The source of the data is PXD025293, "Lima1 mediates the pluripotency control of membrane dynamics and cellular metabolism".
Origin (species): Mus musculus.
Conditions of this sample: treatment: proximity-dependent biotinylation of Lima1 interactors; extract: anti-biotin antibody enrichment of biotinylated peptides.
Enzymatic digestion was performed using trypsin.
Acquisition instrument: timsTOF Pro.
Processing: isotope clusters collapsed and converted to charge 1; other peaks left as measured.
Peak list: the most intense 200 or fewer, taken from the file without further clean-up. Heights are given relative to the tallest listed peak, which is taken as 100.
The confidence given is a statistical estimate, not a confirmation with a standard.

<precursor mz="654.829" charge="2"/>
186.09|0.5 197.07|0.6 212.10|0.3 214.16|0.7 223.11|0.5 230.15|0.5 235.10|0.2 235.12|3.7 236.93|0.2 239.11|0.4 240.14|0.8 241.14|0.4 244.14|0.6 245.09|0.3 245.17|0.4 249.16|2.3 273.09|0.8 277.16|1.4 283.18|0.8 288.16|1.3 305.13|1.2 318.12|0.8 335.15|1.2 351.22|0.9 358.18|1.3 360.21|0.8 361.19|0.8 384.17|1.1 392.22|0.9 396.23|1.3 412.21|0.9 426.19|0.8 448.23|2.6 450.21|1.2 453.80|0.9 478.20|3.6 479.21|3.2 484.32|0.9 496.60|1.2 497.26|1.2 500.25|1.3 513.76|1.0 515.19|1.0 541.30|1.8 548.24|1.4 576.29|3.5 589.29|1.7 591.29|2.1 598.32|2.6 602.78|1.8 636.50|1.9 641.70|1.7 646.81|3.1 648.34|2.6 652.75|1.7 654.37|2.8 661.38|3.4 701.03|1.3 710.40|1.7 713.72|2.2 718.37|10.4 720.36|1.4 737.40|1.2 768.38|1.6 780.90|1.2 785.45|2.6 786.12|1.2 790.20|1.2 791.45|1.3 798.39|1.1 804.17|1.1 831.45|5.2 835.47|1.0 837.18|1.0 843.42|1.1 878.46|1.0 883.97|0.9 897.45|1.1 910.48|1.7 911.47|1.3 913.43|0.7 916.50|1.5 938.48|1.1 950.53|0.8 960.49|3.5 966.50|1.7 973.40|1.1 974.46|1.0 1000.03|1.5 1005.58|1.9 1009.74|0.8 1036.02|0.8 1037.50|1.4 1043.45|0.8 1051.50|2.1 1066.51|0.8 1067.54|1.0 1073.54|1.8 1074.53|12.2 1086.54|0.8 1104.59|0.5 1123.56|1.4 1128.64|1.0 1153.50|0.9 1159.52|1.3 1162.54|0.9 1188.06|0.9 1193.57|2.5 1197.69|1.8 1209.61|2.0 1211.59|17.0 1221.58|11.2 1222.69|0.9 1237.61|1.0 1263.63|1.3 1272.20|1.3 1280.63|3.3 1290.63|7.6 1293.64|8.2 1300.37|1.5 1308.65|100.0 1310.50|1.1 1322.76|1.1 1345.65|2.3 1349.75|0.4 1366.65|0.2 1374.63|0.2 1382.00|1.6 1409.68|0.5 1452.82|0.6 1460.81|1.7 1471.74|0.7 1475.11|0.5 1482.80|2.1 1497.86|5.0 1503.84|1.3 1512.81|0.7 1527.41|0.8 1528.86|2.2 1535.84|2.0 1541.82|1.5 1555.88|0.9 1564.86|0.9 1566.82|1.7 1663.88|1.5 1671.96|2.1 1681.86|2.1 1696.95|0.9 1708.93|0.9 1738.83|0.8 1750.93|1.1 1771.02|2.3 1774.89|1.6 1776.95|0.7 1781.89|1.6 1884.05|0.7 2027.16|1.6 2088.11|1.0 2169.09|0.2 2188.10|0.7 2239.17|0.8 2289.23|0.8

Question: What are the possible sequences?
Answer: PHNEIAAQIC(+57.02)R
Confidence in the match: firm
Also possible: none found

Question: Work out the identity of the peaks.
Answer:
235.12	b2
318.12	y2-NH3
335.15	y2
358.18	b7-H2O^2
448.23	y3
450.21	a4
478.20	b4
576.29	y4
591.29	b5
718.37	y6
831.45	y7
960.49	y8
1074.53	y9
1193.57	y10-H2O
1211.59	y10
1308.65	precursor

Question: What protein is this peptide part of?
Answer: V-type proton ATPase subunit B, kidney isoform (Atp6v1b1, Q91YH6), residues 192 to 202 (shared; other genes: 1).

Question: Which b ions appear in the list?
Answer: b2, b4 and b5.

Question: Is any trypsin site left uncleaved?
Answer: No missed cleavages.